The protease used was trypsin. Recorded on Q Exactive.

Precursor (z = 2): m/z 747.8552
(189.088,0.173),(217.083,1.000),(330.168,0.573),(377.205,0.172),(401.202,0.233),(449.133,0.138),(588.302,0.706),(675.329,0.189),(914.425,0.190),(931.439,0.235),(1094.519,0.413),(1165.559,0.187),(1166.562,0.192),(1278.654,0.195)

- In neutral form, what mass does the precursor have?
  Taking the proton mass 1.00728 off the m/z and then multiplying by 2 gives 1493.696 Da.

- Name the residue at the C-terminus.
  Lysine, symbol K.

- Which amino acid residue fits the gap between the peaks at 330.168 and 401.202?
  Here the gap is 71.034, a match for alanine (A) with its residue mass of 71.037.

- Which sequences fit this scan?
  SEIAYQQSPNTEK
Reliability: 0.99

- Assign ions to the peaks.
  a2: 189.088
b2: 217.083
b3: 330.168
y3: 377.205
b4: 401.202
y5: 588.302
y6: 675.329
y8-NH3: 914.425
y8: 931.439
y9: 1094.519
y10: 1165.559
y10 M+1: 1166.562
y11: 1278.654

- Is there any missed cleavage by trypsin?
  Zero.

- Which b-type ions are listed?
  b2, b3 and b4.

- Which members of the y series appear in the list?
  y3, y5, y6, y8, y9, y10 and y11.